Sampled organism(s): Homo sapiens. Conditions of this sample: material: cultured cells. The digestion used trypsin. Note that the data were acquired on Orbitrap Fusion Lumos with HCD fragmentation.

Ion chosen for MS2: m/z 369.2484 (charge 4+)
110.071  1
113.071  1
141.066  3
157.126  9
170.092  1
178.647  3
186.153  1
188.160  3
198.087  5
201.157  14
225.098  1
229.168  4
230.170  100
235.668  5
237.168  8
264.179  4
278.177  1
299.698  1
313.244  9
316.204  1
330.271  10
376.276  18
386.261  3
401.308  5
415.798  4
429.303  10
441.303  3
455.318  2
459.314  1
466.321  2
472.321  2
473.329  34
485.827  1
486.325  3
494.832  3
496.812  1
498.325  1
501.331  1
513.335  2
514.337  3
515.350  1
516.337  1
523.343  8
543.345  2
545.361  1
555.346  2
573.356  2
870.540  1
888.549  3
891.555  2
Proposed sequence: K(tmt)AGGTK(tmt)PK(tmt), probability 90%
Chemical formula: C58[13C]12H123N14[15N]3O16 | Explained intensity: 72% | Residues whose order the peaks leave open: K1-A2
Assignments:
376.276	y1 +K(tmt)
473.329	y2 +P
237.168	y2++
415.798	y3++ +K(tmt)
466.321	y4++ +T
494.832	y5++ +G
523.343	y6++ +G
429.303	b2 +K(tmt)A
486.325	b3 +G
543.345	b4 +G
501.331	b6++ +TK(tmt)
455.318	y2-H2O
485.827	y5-H2O++
514.337	y6-H2O++
330.271	a1
401.308	a2
515.350	a4
498.325	internal-GTK(tmt)-H2O
516.337	internal-GTK(tmt)
573.356	internal-GGTK(tmt)
230.170	cleaved tag